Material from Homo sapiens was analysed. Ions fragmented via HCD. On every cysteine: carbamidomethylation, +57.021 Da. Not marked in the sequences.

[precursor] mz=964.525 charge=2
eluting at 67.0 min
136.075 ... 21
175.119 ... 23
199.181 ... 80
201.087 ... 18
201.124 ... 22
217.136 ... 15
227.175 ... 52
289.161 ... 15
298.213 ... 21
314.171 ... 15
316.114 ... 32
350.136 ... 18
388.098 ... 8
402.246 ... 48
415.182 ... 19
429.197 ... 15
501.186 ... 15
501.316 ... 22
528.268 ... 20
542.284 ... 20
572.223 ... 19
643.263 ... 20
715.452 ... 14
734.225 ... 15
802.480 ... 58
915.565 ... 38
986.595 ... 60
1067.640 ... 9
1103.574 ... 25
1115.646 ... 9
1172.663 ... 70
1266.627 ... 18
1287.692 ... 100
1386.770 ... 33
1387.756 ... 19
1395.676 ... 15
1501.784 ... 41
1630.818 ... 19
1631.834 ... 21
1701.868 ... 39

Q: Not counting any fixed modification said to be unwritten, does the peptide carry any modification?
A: No, none.

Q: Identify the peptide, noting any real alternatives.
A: IIAEDVDGEALSTLVLNR
Estimated confidence: 0.99

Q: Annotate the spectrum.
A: y1 = 175.119, a2 = 199.181, int(AE) = 201.087, int(LS) = 201.124, b2 = 227.175, y2 = 289.161, b3 = 298.213, int(IAE) = 314.171, int(AED) = 316.114, y3 = 402.246, int(AEDV) = 415.182, int(IAED) = 429.197, y4 = 501.316, b5 = 542.284, y6 = 715.452, y7 = 802.480, y8 = 915.565, y9 = 986.595, y10 = 1115.646, y11 = 1172.663, y12 = 1287.692, y13 = 1386.770, y14 = 1501.784, y15 = 1630.818, y15 13C = 1631.834, y16 = 1701.868

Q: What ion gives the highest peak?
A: The peak at m/z 1287.692 is assigned to y12, which represents the last 12 residues (DGEALSTLVLNR), charge 1+.

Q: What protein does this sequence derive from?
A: 60 kDa heat shock protein, mitochondrial (HSPD1, P10809), residues 273 to 290.

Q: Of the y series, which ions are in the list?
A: y1, y2, y3, y4, y6, y7, y8, y9, y10, y11, y12, y13, y14, y15 and y16.

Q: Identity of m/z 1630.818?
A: m/z 1630.818 is due to y15, that is, the last 15 residues (EDVDGEALSTLVLNR), charge 1+.